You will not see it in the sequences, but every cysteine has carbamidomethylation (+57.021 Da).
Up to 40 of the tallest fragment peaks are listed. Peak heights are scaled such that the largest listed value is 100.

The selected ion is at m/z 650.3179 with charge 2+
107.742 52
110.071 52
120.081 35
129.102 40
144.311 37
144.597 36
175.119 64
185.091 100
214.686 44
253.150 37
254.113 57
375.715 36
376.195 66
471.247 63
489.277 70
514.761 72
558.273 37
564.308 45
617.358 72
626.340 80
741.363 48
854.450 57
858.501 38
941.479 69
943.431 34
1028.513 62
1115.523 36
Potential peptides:
* (+42.01)-AASSSLDHLSNR: almost certain, 99%
Elemental formula: C52H86N18O21
Precursor mass error: -0.2 ppm
Intensity explained: 65%
Bonds covered: 9 of 11
Measured neutral mass: 1298.621 Da
Fragment ions: H immonium = 110.071 | y1 = 175.119 | b2 = 185.091 | b3-H2O = 254.113 | y3 = 376.195 | y8++ = 471.247 | y4 = 489.277 | y9++ = 514.761 | y10++ = 558.273 | y5 = 626.340 | y6 = 741.363 | y7 = 854.450 | y8 = 941.479 | y9 = 1028.513 | y10 = 1115.523

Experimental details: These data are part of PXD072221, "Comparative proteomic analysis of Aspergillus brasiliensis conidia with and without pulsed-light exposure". The sample was prepared from Aspergillus brasiliensis CBS 101740. Sample details: strain: CBS 101740; material: conidia; treatment: pulsed light; dose: 1.24 J/cm2. The digesting enzyme was trypsin. Recorded on Q Exactive HF.